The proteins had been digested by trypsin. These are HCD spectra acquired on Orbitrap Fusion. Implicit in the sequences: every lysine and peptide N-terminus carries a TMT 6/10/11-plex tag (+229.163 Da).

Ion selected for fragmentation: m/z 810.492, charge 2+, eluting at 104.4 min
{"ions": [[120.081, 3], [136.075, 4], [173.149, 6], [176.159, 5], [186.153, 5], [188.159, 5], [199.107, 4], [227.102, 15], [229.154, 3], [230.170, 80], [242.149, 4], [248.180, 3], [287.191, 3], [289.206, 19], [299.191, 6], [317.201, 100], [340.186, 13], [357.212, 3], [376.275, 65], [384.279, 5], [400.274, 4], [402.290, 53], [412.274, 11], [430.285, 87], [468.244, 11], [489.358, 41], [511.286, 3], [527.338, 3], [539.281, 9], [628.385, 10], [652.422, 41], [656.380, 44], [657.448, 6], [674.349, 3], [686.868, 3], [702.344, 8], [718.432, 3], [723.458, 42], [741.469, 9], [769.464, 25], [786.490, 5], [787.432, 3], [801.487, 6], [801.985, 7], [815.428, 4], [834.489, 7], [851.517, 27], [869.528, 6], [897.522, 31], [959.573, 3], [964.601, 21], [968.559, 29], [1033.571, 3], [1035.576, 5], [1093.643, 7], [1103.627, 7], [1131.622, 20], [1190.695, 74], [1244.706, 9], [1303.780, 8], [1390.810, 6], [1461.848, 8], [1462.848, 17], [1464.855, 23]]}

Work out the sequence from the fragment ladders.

Converting the precursor at m/z 810.492 (2+) to neutral mass gives 1618.969 Da.

Starting from water plus a proton (19.018), the y series reads from the C-terminus:
y1 376.275: +357.257 = K(+229.16)
y2 489.358: +113.083 = L/I
y3 652.422: +163.064 = Y
y4 723.458: +71.036 = A
y5 851.517: +128.059 = Q
y6 964.601: +113.084 = L/I
y7 1093.643: +129.042 = E
y8 1190.695: +97.052 = P
y9 1303.780: +113.085 = L/I
Mass difference, last y ion to MH+: 316.20 = S with the terminal +229.16

The b ladder begins at 1.007 (a proton) and is read from the N-terminus:
b1 317.201: +316.194 = S with the terminal +229.16
b2 430.285: +113.084 = L/I
b3 527.338: +97.053 = P
b4 656.380: +129.042 = E
b5 769.464: +113.084 = L/I
b6 897.522: +128.058 = Q
b7 968.559: +71.037 = A
b8 1131.622: +163.063 = Y
b9 1244.706: +113.084 = L/I
Delta mass, final b ion to full peptide (MH+ minus water): 357.26 = K(+229.16)

Result: SLPELQAYLK, 1618.970 Da (calculated). The mass differences alone cannot distinguish L from I.

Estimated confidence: firm
Interpreted peaks: 136.08 = imm(Y), 199.11 = internal PE-CO, 227.10 = internal PE, 230.17 = cleaved tag, 242.15 = internal LQ, 289.21 = a_1, 317.20 = b_1, 340.19 = internal LPE, 376.28 = y_1, 402.29 = a_2, 412.27 = b_2-H2O, 430.29 = b_2, 468.24 = internal PELQ, 489.36 = y_2, 527.34 = b_3, 539.28 = internal PELQA, 628.39 = a_4, 652.42 = y_3, 656.38 = b_4, 702.34 = internal PELQAY, 723.46 = y_4, 741.47 = a_5, 769.46 = b_5, 801.49 = prec-H2O++, 801.99 = prec-NH3++, 834.49 = y_5-NH3, 851.52 = y_5, 869.53 = a_6, 897.52 = b_6, 964.60 = y_6, 968.56 = b_7, 1093.64 = y_7, 1103.63 = a_8, 1131.62 = b_8, 1190.70 = y_8, 1244.71 = b_9, 1303.78 = y_9